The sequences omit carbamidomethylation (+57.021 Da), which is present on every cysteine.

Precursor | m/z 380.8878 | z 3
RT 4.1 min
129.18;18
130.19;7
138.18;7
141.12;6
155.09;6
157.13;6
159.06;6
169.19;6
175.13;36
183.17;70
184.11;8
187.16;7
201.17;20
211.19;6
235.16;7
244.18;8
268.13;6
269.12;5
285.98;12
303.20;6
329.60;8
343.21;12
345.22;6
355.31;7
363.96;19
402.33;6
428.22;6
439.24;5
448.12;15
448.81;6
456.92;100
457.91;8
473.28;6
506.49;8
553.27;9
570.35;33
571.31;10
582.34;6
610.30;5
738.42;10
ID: EVGERPAVKR
Conf.: secure
Not ruled out: none close
Modifications: none
Elemental formula: C48H85N17O15
Calculated mass: 1139.6411 Da
Precursor mass error: +0.4 ppm
Bond coverage: 9 of 9
Protein: Disulfide-bond oxidoreductase YghU (yghU, Q46845)
Position in protein: 245-254
Precursor neutral mass: 1139.642 Da
Order not fixed by the main ion series: none
Ion assignments:
157.13,y1-H2O+
175.13,y1+
201.17,a2+
211.19,b2-H2O+
268.13,b3-H2O+
303.20,y2+
363.96,y6++
402.33,y3+
428.22,y7++
456.92,y8++
473.28,y4+
506.49,y9++
553.27,b5-H2O+
570.35,y5+

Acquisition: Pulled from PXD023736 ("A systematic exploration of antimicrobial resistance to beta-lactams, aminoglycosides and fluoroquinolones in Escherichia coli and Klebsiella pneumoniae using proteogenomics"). organism=Escherichia coli. Clinical Escherichia coli and Klebsiella pneumoniae isolates were profiled by whole genome sequencing, broth microdilution susceptibility testing and shotgun proteomics to see which antimicrobial resistance proteins can be detected by LC-MS/MS and explain resistance to beta-lactams, aminoglycosides and fluoroquinolones. Protein abundances, including porins, were compared between resistant and susceptible isolates. Experimental condition: material: cell pellet; medium: Mueller-Hinton II broth; time: overnight culture. Proteins were cut into peptides with trypsin. Measured on Orbitrap Fusion Lumos (HCD). The fragment scans are low resolution (about ±0.5 m/z).